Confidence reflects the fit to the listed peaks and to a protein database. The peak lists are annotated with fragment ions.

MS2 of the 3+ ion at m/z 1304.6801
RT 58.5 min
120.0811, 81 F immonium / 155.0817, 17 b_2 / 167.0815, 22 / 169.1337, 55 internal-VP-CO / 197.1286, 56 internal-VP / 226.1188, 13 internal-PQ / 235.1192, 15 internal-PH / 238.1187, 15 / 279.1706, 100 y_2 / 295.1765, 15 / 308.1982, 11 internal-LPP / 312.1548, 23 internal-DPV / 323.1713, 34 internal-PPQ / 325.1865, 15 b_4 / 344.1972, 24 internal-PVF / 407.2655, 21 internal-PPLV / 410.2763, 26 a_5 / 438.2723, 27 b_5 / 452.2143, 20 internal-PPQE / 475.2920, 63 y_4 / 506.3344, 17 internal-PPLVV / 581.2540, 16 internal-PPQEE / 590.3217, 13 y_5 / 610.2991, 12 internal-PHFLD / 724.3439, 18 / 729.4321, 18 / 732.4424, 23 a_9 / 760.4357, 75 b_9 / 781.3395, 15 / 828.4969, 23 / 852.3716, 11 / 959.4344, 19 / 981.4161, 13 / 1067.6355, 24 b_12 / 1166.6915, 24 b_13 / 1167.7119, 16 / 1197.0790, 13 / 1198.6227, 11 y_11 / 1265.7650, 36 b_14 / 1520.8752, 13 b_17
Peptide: PGLGLPPGAPPLVVPSAPPQEEAEAEAAAGGPHFLDPVFL
Assignment confidence: 90%
Runners-up: none in contention
Modifications: none
Monoisotopic mass: 3911.0145 Da
Precursor mass error: +1.0 ppm
Explained intensity: 81%
Bond coverage: 12 of 39
Residues whose order the peaks leave open: P1-G2, L3-G4, P6-A9, P10-L12, P15-A17, P18-A29, G30-L35, P37-V38, F39-L40

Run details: The sample was sourced from Homo sapiens. The peptide ions were fragmented by HCD.